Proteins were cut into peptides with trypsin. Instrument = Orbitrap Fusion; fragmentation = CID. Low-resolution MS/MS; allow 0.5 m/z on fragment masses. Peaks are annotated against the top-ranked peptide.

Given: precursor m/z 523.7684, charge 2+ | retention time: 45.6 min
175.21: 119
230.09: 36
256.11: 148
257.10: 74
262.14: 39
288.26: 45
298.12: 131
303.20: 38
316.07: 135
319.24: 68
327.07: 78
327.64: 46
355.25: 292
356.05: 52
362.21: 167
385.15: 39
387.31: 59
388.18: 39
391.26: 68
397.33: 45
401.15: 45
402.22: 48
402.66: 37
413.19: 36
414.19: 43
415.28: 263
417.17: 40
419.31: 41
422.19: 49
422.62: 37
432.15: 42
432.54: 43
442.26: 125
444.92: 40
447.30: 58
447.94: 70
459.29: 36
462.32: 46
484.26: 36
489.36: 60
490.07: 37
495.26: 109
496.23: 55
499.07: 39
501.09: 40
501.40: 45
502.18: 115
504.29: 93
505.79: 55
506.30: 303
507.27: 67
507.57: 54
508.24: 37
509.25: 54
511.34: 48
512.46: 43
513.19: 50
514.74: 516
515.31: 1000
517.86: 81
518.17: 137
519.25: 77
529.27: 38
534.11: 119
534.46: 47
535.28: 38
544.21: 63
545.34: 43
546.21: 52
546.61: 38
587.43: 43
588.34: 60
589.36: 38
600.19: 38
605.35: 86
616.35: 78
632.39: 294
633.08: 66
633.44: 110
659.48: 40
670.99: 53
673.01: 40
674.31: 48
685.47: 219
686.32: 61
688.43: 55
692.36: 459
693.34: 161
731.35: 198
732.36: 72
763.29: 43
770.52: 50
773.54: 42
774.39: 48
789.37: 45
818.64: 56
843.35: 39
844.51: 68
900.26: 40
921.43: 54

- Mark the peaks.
  262.14: y2; 391.26: y3; 632.39: y5; 731.35: y6; 844.51: y7; 316.07: b3; 415.28: b4; 502.18: y4-NH3; 298.12: b3-H2O; 175.21: a2; 288.26: a3; 514.74: precursor-H2O²⁺; 732.36: y6 M+1

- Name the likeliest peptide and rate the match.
  DSLVLQEDK - near certain

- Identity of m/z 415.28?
  It is b4 at m/z 415.28: the first 4 residues (DSLV), charge 1+.

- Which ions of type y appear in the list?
  y2, y3, y5, y6 and y7.

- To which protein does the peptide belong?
  Uncharacterized protein (AB1Y20_010559, A0AB34IQ48), residues 224 to 232.

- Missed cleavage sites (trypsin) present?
  None.